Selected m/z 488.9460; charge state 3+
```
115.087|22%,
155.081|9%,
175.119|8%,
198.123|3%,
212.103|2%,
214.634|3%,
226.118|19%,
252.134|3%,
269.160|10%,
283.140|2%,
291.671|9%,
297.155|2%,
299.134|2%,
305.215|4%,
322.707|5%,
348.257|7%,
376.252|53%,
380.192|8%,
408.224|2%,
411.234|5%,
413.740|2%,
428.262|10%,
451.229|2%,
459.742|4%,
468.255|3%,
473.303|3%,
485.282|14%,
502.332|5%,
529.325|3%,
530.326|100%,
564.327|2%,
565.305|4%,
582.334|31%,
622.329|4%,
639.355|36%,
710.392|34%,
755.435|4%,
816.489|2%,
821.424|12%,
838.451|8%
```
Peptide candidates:
* [+304.2071]-APGPQAGPGPGVR (confidence 99%)
Modifications: a TMTpro tag on the N-terminus | Explained intensity: 89% | Backbone bonds with an ion: 10 of 12 | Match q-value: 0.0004 | Protein match: Wolframin (WFS1, O76024) | Position in protein: 43-55 | Taxon: Homo sapiens | Residues whose order the peaks leave open: P10-V12
Annotation:
  175.119 y1 +R
  428.262 y4 +PGV
  214.634 y4²⁺
  485.282 y5 +G
  582.334 y6 +P
  291.671 y6²⁺
  639.355 y7 +G
  710.392 y8 +A
  838.451 y9 +Q
  468.255 y10²⁺ +P
  376.252 b1 +[+304.2071]-A
  473.303 b2 +P
  530.326 b3 +G
  755.435 b5 +PQ
  411.234 y4-NH3
  565.305 y6-NH3
  622.329 y7-NH3
  821.424 y9-NH3
  459.742 y10-NH3²⁺
  348.257 a1
  502.332 a3
  155.081 internal PG
  198.123 internal PQ-CO
  212.103 internal GPG
  226.118 internal PQ
  252.134 internal PGP
  283.140 internal GPQ
  297.155 internal PQA
  380.192 internal PGPQ
  408.224 internal PGPGV
  451.229 internal PGPQA
  305.215 tag ion

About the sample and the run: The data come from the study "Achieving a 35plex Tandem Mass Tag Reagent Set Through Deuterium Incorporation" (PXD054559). The biological material was derived from Homo sapiens. Sample details: material: cells. The peptides come from proteins digested with trypsin. The fragmentation method was HCD.